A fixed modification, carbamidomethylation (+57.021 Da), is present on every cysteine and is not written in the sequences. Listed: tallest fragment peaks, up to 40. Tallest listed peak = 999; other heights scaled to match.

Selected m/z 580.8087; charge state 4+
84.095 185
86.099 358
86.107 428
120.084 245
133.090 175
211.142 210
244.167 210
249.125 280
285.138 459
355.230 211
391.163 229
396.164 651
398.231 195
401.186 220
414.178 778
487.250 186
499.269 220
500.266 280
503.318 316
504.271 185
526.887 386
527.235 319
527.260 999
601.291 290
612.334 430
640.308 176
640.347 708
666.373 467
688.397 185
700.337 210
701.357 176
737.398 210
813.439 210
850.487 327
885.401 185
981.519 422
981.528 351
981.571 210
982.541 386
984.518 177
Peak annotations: 503.318 [y4], 666.373 [y5], 813.439 [y6], 981.528 [y8], 285.138 [b2], 414.178 [b3], 527.260 [b4], 640.347 [b5], 737.398 [b6], 850.487 [b7], 398.231 [y6-H2O++], 396.164 [b3-H2O], 499.269 [a4], 211.142 [internal IP], 391.163 [internal FEN], 86.099 [immonium L/I]
Proposed sequence: HFEIIPLFENVPAFYDLKK, probability 0.65 / HFEIIPIFENVPAFYDLKK, probability 0.30
The I/L forms fit the peaks equally well.

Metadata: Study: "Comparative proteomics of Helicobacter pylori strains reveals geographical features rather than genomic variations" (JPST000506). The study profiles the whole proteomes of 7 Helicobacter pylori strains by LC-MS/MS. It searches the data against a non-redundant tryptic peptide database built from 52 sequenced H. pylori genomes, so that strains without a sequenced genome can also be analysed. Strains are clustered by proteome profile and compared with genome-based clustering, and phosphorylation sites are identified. Digest: trypsin.